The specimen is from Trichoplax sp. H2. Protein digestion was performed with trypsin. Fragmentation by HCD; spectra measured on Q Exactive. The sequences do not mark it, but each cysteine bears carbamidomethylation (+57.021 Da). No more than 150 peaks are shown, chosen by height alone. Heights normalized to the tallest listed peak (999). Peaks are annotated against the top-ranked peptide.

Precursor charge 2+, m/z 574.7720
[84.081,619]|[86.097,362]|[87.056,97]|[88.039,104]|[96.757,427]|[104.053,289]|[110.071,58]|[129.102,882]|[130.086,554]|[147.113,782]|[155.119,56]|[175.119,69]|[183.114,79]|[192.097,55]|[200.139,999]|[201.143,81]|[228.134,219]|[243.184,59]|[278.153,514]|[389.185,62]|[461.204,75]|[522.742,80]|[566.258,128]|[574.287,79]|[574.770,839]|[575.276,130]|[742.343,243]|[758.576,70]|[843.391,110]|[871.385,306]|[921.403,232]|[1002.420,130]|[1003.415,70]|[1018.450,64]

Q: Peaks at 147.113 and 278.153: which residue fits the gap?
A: Peak-to-peak difference 131.040; matches methionine (M), residue mass 131.040.

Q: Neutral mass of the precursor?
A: Computed: 1147.529 Da. Method: (m/z − 1.00728) × 2.

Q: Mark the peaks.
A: 147.113 is y1, 278.153 is y2, 921.403 is y7, 461.204 is y7^2+, 228.134 is b2, 742.343 is b6, 871.385 is b7, 1002.420 is b8, 129.102 is y1-H2O, 130.086 is y1-NH3, 389.185 is y3-H2O, 87.056 is a1, 200.139 is a2, 843.391 is a7, 566.258 is precursor-NH3^2+, 574.770 is precursor^2+, 84.081 is K-NH3 immonium, 86.097 is L/I immonium, 88.039 is D immonium, 104.053 is M immonium, 201.143 is a2 isotope, 575.276 is precursor^2+ isotope, 1003.415 is b8 isotope

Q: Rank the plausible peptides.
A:
#1 NLNERDEMK | 98%

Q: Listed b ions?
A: b2, b6, b7 and b8.

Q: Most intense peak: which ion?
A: The ion at m/z 200.139 is a2, corresponding to the first 2 residues (NL), charge 1+, minus CO.

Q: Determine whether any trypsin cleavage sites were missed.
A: 1 missed: after R5.

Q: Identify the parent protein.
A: Dehydrogenase/reductase SDR family member 1 (TRIADDRAFT_23710, B3RV93, Trichoplax adhaerens), residues 210 to 218.